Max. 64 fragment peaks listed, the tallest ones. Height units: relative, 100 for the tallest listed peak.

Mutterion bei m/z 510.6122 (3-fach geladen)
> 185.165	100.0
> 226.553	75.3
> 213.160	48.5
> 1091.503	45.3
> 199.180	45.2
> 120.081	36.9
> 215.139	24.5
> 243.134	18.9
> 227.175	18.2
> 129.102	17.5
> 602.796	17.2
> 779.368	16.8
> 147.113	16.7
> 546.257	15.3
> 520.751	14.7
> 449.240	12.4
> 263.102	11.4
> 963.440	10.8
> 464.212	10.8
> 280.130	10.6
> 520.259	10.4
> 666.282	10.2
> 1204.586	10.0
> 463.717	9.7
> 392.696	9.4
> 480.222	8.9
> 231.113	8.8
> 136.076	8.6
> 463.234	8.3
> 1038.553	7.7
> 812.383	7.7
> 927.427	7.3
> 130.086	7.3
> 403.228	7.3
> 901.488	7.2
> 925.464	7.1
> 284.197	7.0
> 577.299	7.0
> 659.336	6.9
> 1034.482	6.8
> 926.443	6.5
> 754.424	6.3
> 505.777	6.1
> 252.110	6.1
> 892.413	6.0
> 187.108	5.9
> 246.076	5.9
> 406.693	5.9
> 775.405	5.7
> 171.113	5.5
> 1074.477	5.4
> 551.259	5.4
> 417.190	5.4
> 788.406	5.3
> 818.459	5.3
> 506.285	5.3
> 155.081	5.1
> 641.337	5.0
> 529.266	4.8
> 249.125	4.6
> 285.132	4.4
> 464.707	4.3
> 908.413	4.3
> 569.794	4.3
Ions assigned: 280.130 (y2), 417.190 (y3), 892.413 (y7), 963.440 (y8), 1034.482 (y9), 1091.503 (y10), 546.257 (y10^2), 1204.586 (y11), 602.796 (y11^2), 659.336 (y12^2), 213.160 (b2), 263.102 (y2-NH3), 1074.477 (y10-NH3), 185.165 (a2), 284.197 (internal-ILG), 120.081 (Imm-F)
Leading candidate: VIILGAAGRDFHNF (confidence 99%)
Mods: none | Chemical formula: C71H108N20O18 | Monoisotopic mass: 1528.8150 Da | Error: -0.2 ppm | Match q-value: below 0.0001 | From protein: GTPase (Ferpe_0985, H9UC52) | Protein positions: 8-21 | Precursor neutral mass: 1528.815 Da | Specificity: one end was not made by the enzyme | Residues whose order the peaks leave open: V1-I2, G8-F11, N13-F14

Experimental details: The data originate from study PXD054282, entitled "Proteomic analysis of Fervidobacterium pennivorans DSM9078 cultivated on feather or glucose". The sample comes from Fervidobacterium pennivorans DSM 9078. Proteins were extracted by bead-beating, briefly run into SDS-PAGE as a single band, alkylated and digested with trypsin. Peptides were analysed on an Orbitrap Exploris 480 in data-dependent mode and quantified by spectral counting. Recorded for this sample: strain: DSM 9078; genome: CP003260. The digestion used trypsin. What were the spectra measured on? Orbitrap Exploris 480.